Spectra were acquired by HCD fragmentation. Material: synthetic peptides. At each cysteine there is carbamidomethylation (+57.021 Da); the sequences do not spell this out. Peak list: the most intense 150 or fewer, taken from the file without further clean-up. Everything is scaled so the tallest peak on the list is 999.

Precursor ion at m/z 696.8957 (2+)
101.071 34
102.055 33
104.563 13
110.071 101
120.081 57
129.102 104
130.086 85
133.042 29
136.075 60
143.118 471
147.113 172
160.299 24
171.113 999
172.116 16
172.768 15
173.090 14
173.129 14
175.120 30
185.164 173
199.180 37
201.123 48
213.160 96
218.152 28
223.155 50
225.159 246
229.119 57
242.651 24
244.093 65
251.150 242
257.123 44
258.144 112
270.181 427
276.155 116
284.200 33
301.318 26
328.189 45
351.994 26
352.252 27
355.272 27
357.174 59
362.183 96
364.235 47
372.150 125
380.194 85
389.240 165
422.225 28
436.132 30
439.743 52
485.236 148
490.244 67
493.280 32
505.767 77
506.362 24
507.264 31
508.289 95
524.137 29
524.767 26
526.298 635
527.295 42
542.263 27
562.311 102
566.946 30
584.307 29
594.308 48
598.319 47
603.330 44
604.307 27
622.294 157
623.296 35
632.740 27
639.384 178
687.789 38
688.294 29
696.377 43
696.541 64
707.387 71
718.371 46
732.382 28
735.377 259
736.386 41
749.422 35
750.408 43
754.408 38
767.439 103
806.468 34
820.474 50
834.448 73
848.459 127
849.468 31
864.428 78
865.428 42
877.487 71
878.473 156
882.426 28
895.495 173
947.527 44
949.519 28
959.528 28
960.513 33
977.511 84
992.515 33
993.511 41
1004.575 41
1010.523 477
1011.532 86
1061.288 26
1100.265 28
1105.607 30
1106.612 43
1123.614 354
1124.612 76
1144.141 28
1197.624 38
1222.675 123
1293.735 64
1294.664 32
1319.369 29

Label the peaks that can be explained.
immonium Q at 101.071 | immonium E at 102.055 | immonium H at 110.071 | y1-H2O at 129.102 | y1-NH3 at 130.086 | a2 at 143.118 | y1 at 147.113 | b2 at 171.113 | b2 isotope at 172.116 | int(VL-CO) at 185.164 | int(LD-CO) at 201.123 | int(VL) at 213.160 | int(IH-CO) at 223.155 | int(LD) at 229.119 | int(DQ) at 244.093 | int(IH) at 251.150 | int(QQ) at 257.123 | y2-H2O at 258.144 | b3 at 270.181 | y2 at 276.155 | int(VLD) at 328.189 | int(LDQ) at 357.174 | int(HLE-H2O) at 362.183 | int(IHL) at 364.235 | int(DQQ) at 372.150 | int(HLE) at 380.194 | y3 at 389.240 | y7-NH3 2+ at 439.743 | int(LDQQ) at 485.236 | int(IHLE) at 493.280 | y8 2+ at 505.767 | int(QQIH) at 507.264 | y4-H2O at 508.289 | y4 at 526.298 | y9 2+ at 562.311 | y10-NH3 2+ at 603.330 | y5 at 639.384 | y6-H2O at 749.422 | y6-NH3 at 750.408 | b7 at 754.408 | y6 at 767.439 | y7-H2O at 877.487 | y7-NH3 at 878.473 | y7 at 895.495 | y8-H2O at 992.515 | y8-NH3 at 993.511 | y8 at 1010.523 | y8 isotope at 1011.532 | y9-H2O at 1105.607 | y9 at 1123.614 | y9 isotope at 1124.612 | y10 at 1222.675

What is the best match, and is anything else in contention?
#1 VAVLDQQIHLEK (high)

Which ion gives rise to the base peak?
At m/z 171.113 the ion is b2, which denotes the first 2 residues (VA), charge 1+.

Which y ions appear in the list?
y1, y2, y3, y4, y5, y6, y7, y8, y9 and y10.

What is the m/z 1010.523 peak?
You are looking at y8 at m/z 1010.523, which corresponds to the last 8 residues (DQQIHLEK), charge 1+.